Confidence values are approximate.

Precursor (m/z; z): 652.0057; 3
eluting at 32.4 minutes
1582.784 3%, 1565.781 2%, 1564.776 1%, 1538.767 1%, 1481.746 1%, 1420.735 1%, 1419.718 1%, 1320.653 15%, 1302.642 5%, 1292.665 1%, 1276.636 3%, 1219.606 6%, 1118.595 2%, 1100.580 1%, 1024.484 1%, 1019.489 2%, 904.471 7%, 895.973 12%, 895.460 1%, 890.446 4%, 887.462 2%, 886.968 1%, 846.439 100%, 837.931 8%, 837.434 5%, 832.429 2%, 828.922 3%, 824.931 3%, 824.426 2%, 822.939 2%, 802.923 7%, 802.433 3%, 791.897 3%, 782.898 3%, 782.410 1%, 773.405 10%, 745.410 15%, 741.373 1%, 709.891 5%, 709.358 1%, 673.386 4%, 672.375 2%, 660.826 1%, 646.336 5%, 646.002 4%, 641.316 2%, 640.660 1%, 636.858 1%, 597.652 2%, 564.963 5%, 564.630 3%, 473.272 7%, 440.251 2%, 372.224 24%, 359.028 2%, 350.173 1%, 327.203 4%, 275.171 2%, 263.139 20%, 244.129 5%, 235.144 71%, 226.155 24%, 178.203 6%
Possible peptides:
- YVSDAFNRAKETVTPKQ (high, 99%)
Chemical formula: C86H136N24O28
Monoisotopic mass: 1952.9956 Da
Mass error: -0.2 ppm
Explained intensity: 81%
Backbone bonds with an ion: 12 of 16
Protein match: Uncharacterized protein (LOC112289950, A9SU25)
Measured neutral mass: 1952.995 Da
Residues the ladder does not order: F6-A9, T12-V13
Fragment matches:
* 226.155 = internal-PK
* 235.144 = a2+
* 263.139 = b2+
* 275.171 = y2+
* 327.203 = internal-TPK
* 350.173 = b3+
* 372.224 = y3+
* 473.272 = y4+
* 564.630 = y15+++
* 564.963 = y15+++ M+1
* 597.652 = y16+++
* 641.316 = b11++
* 646.002 = p-H2O+++
* 646.336 = p-NH3+++
* 673.386 = y6+
* 709.891 = y12++
* 741.373 = b13++
* 745.410 = y13++
* 782.898 = b14-H2O++
* 791.897 = b14++
* 802.433 = y7+
* 802.923 = y14++
* 837.434 = y15-H2O++
* 837.931 = y15-NH3++
* 846.439 = y15++
* 886.968 = y16-H2O++
* 887.462 = y16-NH3++
* 895.460 = b16-H2O++
* 895.973 = y16++
* 904.471 = b16++
* 1024.484 = b9+
* 1481.746 = b13+
* 1564.776 = b14-H2O+
* 1565.781 = b14-H2O+ M+1
* 1582.784 = b14+

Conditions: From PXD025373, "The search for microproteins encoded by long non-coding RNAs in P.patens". Taxonomy: Physcomitrium patens. Endogenous peptide extraction as described previously; LC-MS/MS on a Q Exactive HF. Protease digestion: not performed. The instrument in this experiment was Q Exactive HF; ions were fragmented by HCD.